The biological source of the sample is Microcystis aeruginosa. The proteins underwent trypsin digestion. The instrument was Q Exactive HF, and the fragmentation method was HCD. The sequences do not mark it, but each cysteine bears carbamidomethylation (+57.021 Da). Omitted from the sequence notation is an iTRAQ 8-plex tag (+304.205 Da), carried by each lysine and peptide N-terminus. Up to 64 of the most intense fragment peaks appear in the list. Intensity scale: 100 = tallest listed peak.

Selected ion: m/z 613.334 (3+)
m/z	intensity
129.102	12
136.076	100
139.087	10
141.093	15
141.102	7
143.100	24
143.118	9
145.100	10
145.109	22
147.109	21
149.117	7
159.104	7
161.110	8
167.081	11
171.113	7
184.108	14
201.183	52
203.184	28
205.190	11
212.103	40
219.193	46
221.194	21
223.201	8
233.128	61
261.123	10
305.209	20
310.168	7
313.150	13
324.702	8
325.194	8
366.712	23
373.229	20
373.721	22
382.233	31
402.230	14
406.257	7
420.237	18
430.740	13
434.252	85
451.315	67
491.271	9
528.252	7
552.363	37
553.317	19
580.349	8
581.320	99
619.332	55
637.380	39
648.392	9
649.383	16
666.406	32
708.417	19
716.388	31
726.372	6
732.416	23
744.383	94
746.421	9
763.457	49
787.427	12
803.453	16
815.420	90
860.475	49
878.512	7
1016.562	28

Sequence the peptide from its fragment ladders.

The uncharged mass of the precursor at m/z 613.334 (3+) is 1836.980 Da.

y ladder, read from the C-terminal end, beginning with water plus a proton (19.018):
y1 451.315: +432.297 = K(+304.21)
y2 552.363: +101.048 = T
y3 666.406: +114.043 = N
y4 763.457: +97.051 = P
How far from the last y ion to MH+? 1074.53 = a gap (residues unknown)

In the b series, reading runs from the N-terminus and begins at a proton (1.007):
b1 434.252: +433.245 = E with the terminal +304.21
b2 581.320: +147.068 = F
b3 744.383: +163.063 = Y
b4 815.420: +71.037 = A

Given the precursor mass, the b ion at 815.420 and the y ion at 763.457 break bonds that are 260.12 apart: a gap (could be L/I + M(+15.99), or P + Y, in either order)

From these steps alone: EFYA[gap 260.12]PNTK.

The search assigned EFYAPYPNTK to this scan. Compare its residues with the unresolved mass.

The gap of 260.12 is PY, calculated 260.116.
Peptide mass: 1836.987 Da (calculated).

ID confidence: 0.99
Assignments: 136.076 immonium Y | 184.108 internal PN-CO | 212.103 internal PN | 233.128 internal PY-CO | 261.123 internal PY | 305.209 cleaved tag | 313.150 internal PNT | 324.702 y(3)-H2O++ | 325.194 y(3)-NH3++ | 373.229 y(4)-H2O++ | 373.721 y(4)-NH3++ | 382.233 y(4)++ | 406.257 a(1) | 434.252 b(1) | 451.315 y(1) | 552.363 y(2) | 581.320 b(2) | 648.392 y(3)-H2O | 649.383 y(3)-NH3 | 666.406 y(3) | 716.388 a(3) | 726.372 b(3)-H2O | 744.383 b(3) | 763.457 y(4) | 787.427 a(4) | 815.420 b(4)